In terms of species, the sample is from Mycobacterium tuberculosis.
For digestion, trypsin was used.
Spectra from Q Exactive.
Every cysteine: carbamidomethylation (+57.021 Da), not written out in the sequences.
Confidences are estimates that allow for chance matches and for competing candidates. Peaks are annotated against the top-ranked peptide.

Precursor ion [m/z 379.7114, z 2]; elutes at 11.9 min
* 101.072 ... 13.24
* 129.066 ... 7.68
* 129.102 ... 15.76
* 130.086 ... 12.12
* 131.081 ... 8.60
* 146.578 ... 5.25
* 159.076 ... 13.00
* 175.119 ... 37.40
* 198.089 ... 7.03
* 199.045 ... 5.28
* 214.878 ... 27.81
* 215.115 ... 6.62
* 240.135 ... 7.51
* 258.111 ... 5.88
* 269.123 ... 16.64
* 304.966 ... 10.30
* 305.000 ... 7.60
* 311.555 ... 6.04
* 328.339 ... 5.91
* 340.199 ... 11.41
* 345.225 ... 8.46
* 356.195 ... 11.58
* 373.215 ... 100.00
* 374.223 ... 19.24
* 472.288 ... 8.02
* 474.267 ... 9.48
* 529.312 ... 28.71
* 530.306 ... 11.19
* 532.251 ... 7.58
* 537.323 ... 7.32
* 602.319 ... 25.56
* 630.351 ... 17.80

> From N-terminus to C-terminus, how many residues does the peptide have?
It has 8 residues.

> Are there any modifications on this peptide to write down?
Negative.

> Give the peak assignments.
373.215 [y3], 175.119 [y1], 529.312 [y5], 630.351 [y6], 269.123 [b4-H2O], 101.072 [a2], 159.076 [internal TG], 356.195 [y3-NH3], 131.081 [internal TG-CO], 472.288 [y4], 129.066 [b2]

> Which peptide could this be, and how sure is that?
GATGVPTR, probability 0.99

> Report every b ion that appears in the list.
b2.

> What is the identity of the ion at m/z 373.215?
m/z 373.215 corresponds to y3, i.e. the last 3 residues (PTR), charge 1+.

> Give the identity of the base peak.
m/z 373.215 represents y3, namely the last 3 residues (PTR), charge 1+.